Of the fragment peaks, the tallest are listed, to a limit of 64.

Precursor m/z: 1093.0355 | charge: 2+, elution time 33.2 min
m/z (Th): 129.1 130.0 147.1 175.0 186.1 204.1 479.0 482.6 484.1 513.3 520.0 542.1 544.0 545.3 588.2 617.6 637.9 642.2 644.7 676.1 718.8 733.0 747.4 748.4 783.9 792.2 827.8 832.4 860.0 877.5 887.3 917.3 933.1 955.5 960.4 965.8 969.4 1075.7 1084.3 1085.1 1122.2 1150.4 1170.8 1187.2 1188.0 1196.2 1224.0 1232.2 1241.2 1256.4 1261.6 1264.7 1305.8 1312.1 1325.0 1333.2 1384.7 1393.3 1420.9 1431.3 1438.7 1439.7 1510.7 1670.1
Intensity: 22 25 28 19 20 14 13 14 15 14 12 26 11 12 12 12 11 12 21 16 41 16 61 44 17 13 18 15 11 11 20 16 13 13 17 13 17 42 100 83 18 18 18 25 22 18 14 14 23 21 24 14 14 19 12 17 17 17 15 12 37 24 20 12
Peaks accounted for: 175.0: y1, 542.1: b4, 676.1: y5, 747.4: y6, 955.5: a8, 1084.3: p-H2O++, 1438.7: b12, 1439.7: b12 iso1
Top candidate: QRQENTIIENPDAPQEFR
ID confidence: very likely, 90%
Next best: -
Elemental formula: C92H145N29O33
Error: +0.2 ppm
Intensity explained: 22%
Bonds covered: 4 of 17
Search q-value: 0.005
From protein: Brefeldin A-inhibited guanine nucleotide-exchange protein 3 (Arfgef3, Q3UGY8)
Taxon: Mus musculus

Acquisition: Sample origin: Mus musculus. The proteins had been digested by trypsin. Fragment spectra were generated by HCD and measured on Orbitrap Fusion. The fragment scans are low resolution (about ±0.5 m/z).